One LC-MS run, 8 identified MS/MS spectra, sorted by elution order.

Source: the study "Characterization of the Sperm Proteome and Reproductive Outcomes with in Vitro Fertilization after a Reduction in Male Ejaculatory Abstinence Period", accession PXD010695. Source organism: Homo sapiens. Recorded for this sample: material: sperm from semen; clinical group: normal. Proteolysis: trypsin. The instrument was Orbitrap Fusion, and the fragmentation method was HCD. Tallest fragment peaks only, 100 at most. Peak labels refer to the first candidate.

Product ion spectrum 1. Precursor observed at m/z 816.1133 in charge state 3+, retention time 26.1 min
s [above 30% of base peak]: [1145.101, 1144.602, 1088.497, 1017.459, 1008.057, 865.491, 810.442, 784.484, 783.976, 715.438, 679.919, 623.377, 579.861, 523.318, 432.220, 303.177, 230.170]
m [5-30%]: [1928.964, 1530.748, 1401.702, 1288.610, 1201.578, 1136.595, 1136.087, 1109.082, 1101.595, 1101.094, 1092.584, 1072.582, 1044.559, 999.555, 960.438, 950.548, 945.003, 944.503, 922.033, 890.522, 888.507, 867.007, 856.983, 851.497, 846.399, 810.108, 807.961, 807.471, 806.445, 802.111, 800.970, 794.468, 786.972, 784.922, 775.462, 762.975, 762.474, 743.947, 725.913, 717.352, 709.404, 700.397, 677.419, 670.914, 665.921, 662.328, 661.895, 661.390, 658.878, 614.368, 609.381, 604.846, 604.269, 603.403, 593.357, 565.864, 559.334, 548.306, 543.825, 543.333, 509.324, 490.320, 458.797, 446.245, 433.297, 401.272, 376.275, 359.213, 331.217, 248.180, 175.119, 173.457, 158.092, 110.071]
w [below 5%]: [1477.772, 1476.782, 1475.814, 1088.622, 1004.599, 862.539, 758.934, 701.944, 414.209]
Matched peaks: y1 at 175.119 | y3 at 303.177 | y4 at 432.220 | y6 at 604.269 | y7 at 717.352 | y8 at 846.399 | y9 at 960.438 | y10 at 1017.459 | y11 at 1088.497 | y12 at 1201.578 | y13 at 1288.610 | y14 at 1401.702 | y15 at 1530.748 | y16^2+ at 944.503 | y18^2+ at 1044.559 | b1 at 359.213 | b2 at 446.245 | b3 at 559.334 | b4^2+ at 458.797 | b5^2+ at 523.318 | b6^2+ at 579.861 | b7^2+ at 623.377 | b8^2+ at 679.919 | b9^2+ at 715.438 | b10^2+ at 743.947 | b11^2+ at 800.970 | b12^2+ at 865.491 | b13^2+ at 922.033 | b14^2+ at 950.548 | b15^2+ at 1008.057 | b16^2+ at 1072.582 | b17^2+ at 1101.094 | y1-NH3 at 158.092 | y4-H2O at 414.209 | b7-H2O^2+ at 614.368 | b8-H2O^2+ at 670.914 | b12-NH3^2+ at 856.983 | b17-NH3^2+ at 1092.584 | a1 at 331.217 | precursor-H2O^3+ at 810.108 | precursor-NH3^3+ at 810.442 | cleaved tag at 230.170 | y16^2+ iso1 at 945.003 | b17^2+ iso1 at 1101.595
Likeliest peptide: [+229.1629]-ESLK[+229.1629]ELSLAGNELGDEGAR - 0.99
Explained intensity: 62% | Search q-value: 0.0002

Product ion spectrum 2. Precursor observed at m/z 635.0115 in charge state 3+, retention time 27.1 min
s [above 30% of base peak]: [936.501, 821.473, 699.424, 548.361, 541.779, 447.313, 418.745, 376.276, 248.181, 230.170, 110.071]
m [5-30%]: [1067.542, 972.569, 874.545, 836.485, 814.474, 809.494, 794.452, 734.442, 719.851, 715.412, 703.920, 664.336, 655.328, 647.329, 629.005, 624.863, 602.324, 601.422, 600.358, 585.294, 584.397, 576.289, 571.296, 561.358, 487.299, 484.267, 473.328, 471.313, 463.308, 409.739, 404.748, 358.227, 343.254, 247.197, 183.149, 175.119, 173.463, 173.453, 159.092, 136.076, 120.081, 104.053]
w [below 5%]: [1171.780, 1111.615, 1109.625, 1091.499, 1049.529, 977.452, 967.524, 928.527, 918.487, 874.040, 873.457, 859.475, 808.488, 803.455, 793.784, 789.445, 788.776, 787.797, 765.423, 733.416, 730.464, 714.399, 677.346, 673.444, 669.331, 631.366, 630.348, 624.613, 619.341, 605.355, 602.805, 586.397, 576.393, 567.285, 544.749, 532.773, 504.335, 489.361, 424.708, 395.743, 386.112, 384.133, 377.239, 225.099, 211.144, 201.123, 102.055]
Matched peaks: y1 at 376.276 | y2 at 447.313 | y3 at 548.361 | y4 at 734.442 | y5 at 821.473 | y6 at 936.501 | y7 at 1067.542 | y8^2+ at 602.805 | b1 at 358.227 | b2 at 471.313 | b3 at 584.397 | b4 at 699.424 | b5 at 836.485 | b5^2+ at 418.745 | b6 at 967.524 | b6^2+ at 484.267 | b7^2+ at 541.779 | b8^2+ at 585.294 | y5-H2O at 803.455 | y6-H2O at 918.487 | y7-H2O at 1049.529 | b5-H2O^2+ at 409.739 | b7-H2O^2+ at 532.773 | b8-H2O^2+ at 576.289 | b9-H2O^2+ at 669.331 | b10-H2O^2+ at 719.851 | a5 at 808.488 | precursor-H2O^3+ at 629.005 | int. DHM at 384.133 | imm M at 104.053 | imm H at 110.071 | imm W at 159.092 | cleaved tag at 230.170
Likeliest peptide: [+229.1629]-QLLDHMDSWTAK[+229.1629] - 0.99
Explained intensity: 65% | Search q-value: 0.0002

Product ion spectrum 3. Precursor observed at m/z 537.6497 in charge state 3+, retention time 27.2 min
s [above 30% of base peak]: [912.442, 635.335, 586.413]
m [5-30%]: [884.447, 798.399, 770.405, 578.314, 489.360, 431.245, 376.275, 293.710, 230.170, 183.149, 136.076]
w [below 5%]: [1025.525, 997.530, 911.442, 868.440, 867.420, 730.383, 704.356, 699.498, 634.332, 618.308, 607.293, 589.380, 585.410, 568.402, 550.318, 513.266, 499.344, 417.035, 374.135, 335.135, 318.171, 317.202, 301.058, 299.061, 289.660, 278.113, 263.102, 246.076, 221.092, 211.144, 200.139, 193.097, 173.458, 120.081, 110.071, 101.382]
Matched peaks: y1 at 376.275 | y2 at 489.360 | y3 at 586.413 | y3^2+ at 293.710 | y4 at 699.498 | b1 at 317.202 | b2 at 431.245 | b3 at 578.314 | b4 at 635.335 | b5 at 798.399 | b6 at 912.442 | b7 at 1025.525 | y3-H2O at 568.402 | b4-NH3 at 618.308 | a3 at 550.318 | a5 at 770.405 | a6 at 884.447 | a7 at 997.530 | int. IP-CO at 183.149 | int. GY-CO at 193.097 | int. IP at 211.144 | int. GY at 221.092 | int. YN at 278.113 | int. GYN at 335.135 | imm F at 120.081 | imm Y at 136.076 | cleaved tag at 230.170
Likeliest peptide: [+229.1629]-SNFGYNIPLK[+229.1629] - 0.99
Explained intensity: 91% | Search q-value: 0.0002

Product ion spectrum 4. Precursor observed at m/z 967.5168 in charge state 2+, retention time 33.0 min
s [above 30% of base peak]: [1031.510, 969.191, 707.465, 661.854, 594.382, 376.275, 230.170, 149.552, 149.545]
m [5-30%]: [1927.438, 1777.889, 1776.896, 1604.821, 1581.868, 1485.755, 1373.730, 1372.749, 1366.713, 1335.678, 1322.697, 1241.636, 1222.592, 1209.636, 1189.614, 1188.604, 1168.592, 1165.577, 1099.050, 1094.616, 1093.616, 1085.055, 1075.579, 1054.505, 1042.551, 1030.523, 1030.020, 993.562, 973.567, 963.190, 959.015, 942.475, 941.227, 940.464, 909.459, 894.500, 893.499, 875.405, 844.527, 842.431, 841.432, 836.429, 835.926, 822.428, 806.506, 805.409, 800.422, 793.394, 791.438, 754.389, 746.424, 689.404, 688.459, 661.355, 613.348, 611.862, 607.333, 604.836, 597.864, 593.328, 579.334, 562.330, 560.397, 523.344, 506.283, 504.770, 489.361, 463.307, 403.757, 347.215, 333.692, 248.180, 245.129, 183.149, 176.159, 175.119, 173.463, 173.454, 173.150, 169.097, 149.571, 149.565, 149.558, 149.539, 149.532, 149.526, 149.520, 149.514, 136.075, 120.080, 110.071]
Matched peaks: y1 at 376.275 | y2 at 463.307 | y4 at 689.404 | y5 at 746.424 | y6 at 893.499 | y8 at 1093.616 | b3 at 579.334 | b5 at 841.432 | b6 at 942.475 | b8 at 1188.604 | imm F at 120.080 | cleaved tag at 230.170 | b5 iso1 at 842.431 | y6 iso1 at 894.500 | b8 iso1 at 1189.614
Likeliest peptide: [+229.1629]-TFTFDTVFGPESK[+229.1629] - 0.90
Explained intensity: 19% | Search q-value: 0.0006

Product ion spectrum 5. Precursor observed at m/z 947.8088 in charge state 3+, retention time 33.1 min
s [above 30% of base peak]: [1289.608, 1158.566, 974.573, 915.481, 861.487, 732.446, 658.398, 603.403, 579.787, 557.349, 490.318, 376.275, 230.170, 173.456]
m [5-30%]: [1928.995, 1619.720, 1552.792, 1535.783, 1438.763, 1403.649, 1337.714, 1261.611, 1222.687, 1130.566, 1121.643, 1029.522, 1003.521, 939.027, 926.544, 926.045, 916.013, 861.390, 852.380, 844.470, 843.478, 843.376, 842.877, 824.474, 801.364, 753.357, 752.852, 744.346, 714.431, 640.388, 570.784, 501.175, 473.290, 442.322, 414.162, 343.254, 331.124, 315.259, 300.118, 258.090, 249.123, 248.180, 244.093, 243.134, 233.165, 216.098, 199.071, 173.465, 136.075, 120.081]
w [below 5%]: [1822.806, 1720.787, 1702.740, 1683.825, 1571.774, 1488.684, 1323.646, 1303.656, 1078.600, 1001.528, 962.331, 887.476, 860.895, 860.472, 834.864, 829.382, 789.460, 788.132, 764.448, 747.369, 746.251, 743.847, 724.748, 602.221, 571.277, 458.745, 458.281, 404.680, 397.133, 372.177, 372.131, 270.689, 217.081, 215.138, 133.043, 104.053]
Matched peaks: y1 at 376.275 | y2 at 490.318 | y3 at 603.403 | y4 at 732.446 | y5 at 861.487 | y6 at 974.573 | y7 at 1121.643 | y8 at 1222.687 | y9 at 1337.714 | y10 at 1438.763 | y11 at 1552.792 | b1 at 343.254 | b2 at 442.322 | b3 at 557.349 | b4 at 658.398 | b6 at 915.481 | b7 at 1029.522 | b8 at 1158.566 | b9 at 1289.608 | b10 at 1403.649 | b12 at 1619.720 | y2-NH3 at 473.290 | y4-H2O at 714.431 | y5-H2O at 843.478 | y11-NH3 at 1535.783 | b4-H2O at 640.388 | a1 at 315.259 | a7 at 1001.528 | a8 at 1130.566 | a9 at 1261.611 | int. DT-H2O at 199.071 | int. LE-CO at 215.138 | int. NT at 216.098 | int. DT at 217.081 | int. LE at 243.134 | int. NE at 244.093 | int. TF at 249.123 | int. PC[+57.0215] at 258.090 | int. NTD at 331.124 | int. PC[+57.0215]N at 372.131 | int. LEE at 372.177 | int. PC[+57.0215]NE at 501.175 | imm M at 104.053 | imm F at 120.081 | imm C(cam) at 133.043 | cleaved tag at 230.170
Likeliest peptide: [+229.1629]-IVDTPC[+57.0215]NEMNTDTFLEEINK[+229.1629] - 0.99
Explained intensity: 71% | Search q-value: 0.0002

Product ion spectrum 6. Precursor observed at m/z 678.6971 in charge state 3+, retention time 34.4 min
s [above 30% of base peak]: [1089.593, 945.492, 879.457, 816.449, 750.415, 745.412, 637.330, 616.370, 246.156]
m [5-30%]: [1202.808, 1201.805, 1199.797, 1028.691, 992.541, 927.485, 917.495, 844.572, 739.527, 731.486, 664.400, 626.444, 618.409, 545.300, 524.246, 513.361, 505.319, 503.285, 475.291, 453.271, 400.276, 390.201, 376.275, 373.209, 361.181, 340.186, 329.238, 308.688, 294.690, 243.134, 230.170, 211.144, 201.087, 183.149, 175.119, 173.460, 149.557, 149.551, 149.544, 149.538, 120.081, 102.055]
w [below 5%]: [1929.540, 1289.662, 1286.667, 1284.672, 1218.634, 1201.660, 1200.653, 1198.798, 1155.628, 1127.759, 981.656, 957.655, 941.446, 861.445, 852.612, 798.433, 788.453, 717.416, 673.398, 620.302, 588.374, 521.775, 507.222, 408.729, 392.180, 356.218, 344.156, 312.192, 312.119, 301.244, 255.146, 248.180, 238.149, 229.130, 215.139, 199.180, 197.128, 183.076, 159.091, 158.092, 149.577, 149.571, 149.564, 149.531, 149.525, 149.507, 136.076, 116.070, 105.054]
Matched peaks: y1 at 175.119 | y2 at 246.156 | y3 at 361.181 | y4 at 524.246 | y5 at 637.330 | y6 at 750.415 | y7 at 879.457 | y8 at 992.541 | y9 at 1089.593 | y9^2+ at 545.300 | y10 at 1218.634 | y11 at 1289.662 | b1 at 390.201 | b2 at 503.285 | b3 at 616.370 | b4 at 745.412 | b5 at 816.449 | b6 at 945.492 | b8 at 1155.628 | b9 at 1284.672 | y1-NH3 at 158.092 | y2-NH3 at 229.130 | y3-NH3 at 344.156 | y4-NH3 at 507.222 | y5-NH3 at 620.302 | y7-H2O at 861.445 | b5-H2O at 798.433 | b6-H2O at 927.485 | a2 at 475.291 | a3 at 588.374 | a4 at 717.416 | a5 at 788.453 | a6 at 917.495 | int. EA-H2O at 183.076 | int. PL-CO at 183.149 | int. EA at 201.087 | int. PL at 211.144 | int. IE-CO at 215.139 | int. IE at 243.134 | int. EPL at 340.186 | int. IIE at 356.218 | int. IYD at 392.180 | int. PLEI at 453.271 | imm E at 102.055 | imm Y at 136.076 | cleaved tag at 230.170
Likeliest peptide: [+229.1629]-C[+57.0215]IIEAEPLEIIYDAR - 0.99
Explained intensity: 74% | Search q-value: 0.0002
Likely co-fragmented peptide: [+229.1629]-VALLLLEK[+229.1629] (2+, m/z 678.97): y1 at 376.275 | b2 at 400.276 | y2 at 505.319 | b3 at 513.361 | b4 at 626.444 | y4 at 731.486 | b5 at 739.527 | y5 at 844.572 | b6 at 852.612 | y6 at 957.655 | b7 at 981.656 | y7 at 1028.691

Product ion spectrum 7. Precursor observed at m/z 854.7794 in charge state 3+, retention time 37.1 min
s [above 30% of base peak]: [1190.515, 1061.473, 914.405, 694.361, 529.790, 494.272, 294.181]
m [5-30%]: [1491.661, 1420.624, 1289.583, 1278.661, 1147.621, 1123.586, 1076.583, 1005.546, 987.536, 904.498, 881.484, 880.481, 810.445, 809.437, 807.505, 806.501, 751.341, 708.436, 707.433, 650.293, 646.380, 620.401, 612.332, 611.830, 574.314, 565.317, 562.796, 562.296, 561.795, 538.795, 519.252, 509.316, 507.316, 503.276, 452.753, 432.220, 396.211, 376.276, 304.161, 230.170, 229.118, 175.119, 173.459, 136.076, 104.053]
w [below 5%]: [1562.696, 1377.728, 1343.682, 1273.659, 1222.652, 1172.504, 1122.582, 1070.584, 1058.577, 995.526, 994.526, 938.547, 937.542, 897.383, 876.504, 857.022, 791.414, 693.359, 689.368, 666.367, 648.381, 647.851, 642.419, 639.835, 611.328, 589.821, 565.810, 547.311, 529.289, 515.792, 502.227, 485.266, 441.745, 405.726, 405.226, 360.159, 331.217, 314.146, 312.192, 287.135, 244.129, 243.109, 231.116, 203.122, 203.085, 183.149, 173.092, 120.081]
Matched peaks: y1 at 376.276 | y2 at 507.316 | y3 at 620.401 | y4 at 707.433 | y5 at 806.501 | y6 at 937.542 | b3 at 547.311 | b4 at 646.380 | b5 at 809.437 | b6 at 880.481 | b7 at 994.526 | b8 at 1122.582 | b8-CH4SO at 1058.577 | imm M at 104.053 | imm Y at 136.076 | cleaved tag at 230.170 | b6 iso1 at 881.484 | b7 iso1 at 995.526 | b8 iso1 at 1123.586
Likeliest peptide: [+229.1629]-GLM[+15.9949]VYANQVASDMMVSLMK[+229.1629] - 0.90
Explained intensity: 15% | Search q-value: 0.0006

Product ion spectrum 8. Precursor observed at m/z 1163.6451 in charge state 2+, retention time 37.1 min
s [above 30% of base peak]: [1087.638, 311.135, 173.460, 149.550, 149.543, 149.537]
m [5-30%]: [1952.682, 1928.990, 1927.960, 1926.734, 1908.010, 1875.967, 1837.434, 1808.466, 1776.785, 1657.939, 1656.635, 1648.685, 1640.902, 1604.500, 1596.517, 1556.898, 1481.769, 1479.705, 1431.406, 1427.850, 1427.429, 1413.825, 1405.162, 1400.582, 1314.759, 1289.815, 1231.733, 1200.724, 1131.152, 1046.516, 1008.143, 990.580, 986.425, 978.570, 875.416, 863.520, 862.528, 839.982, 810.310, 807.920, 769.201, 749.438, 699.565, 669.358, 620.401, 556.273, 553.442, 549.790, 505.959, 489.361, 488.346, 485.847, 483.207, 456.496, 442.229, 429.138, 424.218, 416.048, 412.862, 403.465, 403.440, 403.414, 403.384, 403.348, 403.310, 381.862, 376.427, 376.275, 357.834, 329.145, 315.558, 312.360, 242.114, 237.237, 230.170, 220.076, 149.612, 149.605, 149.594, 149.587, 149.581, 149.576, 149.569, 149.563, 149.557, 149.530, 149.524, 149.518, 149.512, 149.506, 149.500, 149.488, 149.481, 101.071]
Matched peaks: y1 at 376.275 | y2 at 489.361 | y3 at 620.401 | y4 at 749.438 | y5 at 862.528 | y6 at 990.580 | y7 at 1087.638 | y8 at 1200.724 | y9 at 1314.759 | y10 at 1427.850 | y11 at 1556.898 | y12 at 1657.939 | b2 at 242.114 | b3 at 329.145 | b4 at 442.229 | b5 at 556.273 | b6 at 669.358 | y12-NH3 at 1640.902 | b3-H2O at 311.135 | b4-H2O at 424.218 | imm Q at 101.071 | cleaved tag at 230.170
Likeliest peptide: [+42.0106]-AQSINITELNLPQLEMLK[+229.1629] - 0.99
Explained intensity: 34% | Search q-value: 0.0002